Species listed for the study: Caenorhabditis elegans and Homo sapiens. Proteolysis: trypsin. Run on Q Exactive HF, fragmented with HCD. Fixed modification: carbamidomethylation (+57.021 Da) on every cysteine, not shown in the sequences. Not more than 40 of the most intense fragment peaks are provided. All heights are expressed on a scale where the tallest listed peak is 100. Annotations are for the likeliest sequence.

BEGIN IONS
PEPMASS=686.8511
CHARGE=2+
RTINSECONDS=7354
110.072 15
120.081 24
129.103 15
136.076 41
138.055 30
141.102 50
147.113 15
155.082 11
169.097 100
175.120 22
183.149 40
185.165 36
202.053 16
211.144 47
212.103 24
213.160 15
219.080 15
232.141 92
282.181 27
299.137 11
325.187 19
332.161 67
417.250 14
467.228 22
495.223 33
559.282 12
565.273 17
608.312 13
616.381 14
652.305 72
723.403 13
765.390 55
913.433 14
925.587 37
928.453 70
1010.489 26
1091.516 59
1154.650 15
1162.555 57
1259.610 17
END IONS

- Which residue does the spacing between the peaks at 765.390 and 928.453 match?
  Here the gap is 163.063, a match for tyrosine (Y) with its residue mass of 163.063.

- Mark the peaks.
  y(1) +R (175.120), y(2) +G (232.141), y(5) +FAD (565.273), y(6) +S (652.305), y(7) +I (765.390), y(8) +Y (928.453), y(9) +Y (1091.516), y(10) +A (1162.555), y(11) +P (1259.610), b(2) +IP (211.144), b(3) +A (282.181), b(5) +YY (608.312), a(2) (183.149), internal-PA-CO (141.102), internal-PA (169.097), internal-PAY (332.161), internal-PAYY (495.223), F immonium (120.081), Y immonium (136.076)

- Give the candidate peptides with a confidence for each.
  IPAYYISFADGR, high

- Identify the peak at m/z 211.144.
  The annotation at m/z 211.144 is b(2), which stands for the first 2 residues (IP), charge 1+.

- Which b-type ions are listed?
  b2, b3 and b5.

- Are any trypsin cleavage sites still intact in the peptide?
  No missed cleavages.